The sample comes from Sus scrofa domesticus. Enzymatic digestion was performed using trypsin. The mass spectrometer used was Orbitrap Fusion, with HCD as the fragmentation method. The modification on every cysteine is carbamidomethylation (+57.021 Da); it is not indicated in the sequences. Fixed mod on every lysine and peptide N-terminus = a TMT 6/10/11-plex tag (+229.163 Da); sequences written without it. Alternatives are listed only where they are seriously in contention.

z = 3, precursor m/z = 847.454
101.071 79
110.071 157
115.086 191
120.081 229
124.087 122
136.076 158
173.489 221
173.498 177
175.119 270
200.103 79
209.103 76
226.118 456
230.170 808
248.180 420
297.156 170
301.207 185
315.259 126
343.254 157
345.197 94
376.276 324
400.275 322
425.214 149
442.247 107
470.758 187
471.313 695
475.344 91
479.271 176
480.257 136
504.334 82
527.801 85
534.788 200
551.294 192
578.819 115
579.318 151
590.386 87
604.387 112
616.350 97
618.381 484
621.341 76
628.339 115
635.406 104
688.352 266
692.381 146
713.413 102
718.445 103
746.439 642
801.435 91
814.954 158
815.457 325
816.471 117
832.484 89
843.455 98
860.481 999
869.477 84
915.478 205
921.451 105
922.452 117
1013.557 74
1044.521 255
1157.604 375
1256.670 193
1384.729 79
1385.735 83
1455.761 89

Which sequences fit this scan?
AVAFQNPQAQVLENLHAAAYR [almost certain]

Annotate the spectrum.
  101.071 imm. Q
  110.071 imm. H
  120.081 imm. F
  136.076 imm. Y
  175.119 y1
  200.103 internal-QA
  209.103 internal-HA
  226.118 internal-PQ
  230.170 tag ion
  297.156 internal-PQA
  301.207 b1
  400.275 b2
  425.214 internal-PQAQ
  471.313 b3
  480.257 y4
  551.294 y5
  590.386 a4
  618.381 b4
  688.352 y6
  718.445 a5
  746.439 b5
  801.435 y7
  832.484 a6
  843.455 b6-NH3
  860.481 b6
  915.478 y8
  1044.521 y9
  1157.604 y10
  1256.670 y11
  1384.729 y12
  1385.735 y12 iso1
  1455.761 y13